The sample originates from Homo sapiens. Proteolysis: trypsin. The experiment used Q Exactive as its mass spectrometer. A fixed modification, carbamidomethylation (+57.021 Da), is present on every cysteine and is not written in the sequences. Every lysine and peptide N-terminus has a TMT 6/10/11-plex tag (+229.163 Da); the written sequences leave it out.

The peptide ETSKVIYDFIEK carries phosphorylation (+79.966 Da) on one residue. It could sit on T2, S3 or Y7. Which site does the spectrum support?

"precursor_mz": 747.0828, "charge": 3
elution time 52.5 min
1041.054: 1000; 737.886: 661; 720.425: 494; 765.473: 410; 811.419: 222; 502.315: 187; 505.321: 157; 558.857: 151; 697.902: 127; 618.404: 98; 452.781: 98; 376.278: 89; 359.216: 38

Looking at b4++ at 452.781, b5++ at 502.315 and b6++ at 558.857, the match is with Y7, not with S3. It is Y7, and not T2, that fits b4++ at 452.781, b5++ at 502.315 and b6++ at 558.857. ETSKVIY(ph)DFIEK, modified at Y7.

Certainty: firm, 99%
Fragment matches: 737.886 [b8++] | 765.473 [y4+] | 811.419 [b9++] | 502.315 [b5++] | 505.321 [y2+] | 558.857 [b6++] | 618.404 [y3+] | 452.781 [b4++] | 376.278 [y1+] | 359.216 [b1+]